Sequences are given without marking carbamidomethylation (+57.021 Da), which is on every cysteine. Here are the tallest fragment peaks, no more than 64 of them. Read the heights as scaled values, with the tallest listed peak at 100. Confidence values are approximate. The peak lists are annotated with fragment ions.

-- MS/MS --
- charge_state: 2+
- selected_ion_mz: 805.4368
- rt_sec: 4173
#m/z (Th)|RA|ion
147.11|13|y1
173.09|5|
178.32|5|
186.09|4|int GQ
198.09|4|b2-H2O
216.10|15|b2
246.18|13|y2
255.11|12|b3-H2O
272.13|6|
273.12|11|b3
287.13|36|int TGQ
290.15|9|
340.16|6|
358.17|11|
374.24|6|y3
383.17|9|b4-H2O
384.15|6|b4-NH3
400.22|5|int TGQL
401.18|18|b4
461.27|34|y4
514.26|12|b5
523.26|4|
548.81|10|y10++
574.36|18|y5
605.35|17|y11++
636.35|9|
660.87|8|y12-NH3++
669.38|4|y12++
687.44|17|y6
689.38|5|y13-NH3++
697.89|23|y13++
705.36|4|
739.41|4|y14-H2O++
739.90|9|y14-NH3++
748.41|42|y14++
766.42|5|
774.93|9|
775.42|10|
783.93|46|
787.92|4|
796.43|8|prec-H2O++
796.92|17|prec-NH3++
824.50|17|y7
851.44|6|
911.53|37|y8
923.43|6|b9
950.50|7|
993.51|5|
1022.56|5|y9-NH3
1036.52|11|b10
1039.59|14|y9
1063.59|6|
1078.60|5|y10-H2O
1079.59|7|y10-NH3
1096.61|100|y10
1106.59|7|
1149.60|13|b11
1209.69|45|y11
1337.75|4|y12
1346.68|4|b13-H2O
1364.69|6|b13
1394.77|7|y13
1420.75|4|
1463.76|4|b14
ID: (carb)-ATGQLGQSHLLSQVK
Confidence: 55%
Observed mass: 1608.859 Da

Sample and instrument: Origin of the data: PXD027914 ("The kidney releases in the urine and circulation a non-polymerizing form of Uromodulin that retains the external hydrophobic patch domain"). Sample details: organism: Homo sapiens; method: Orbitrap Fusion Lumos, trypsin digest, EThcD. The digest was prepared with trypsin. The fragmentation method was HCD.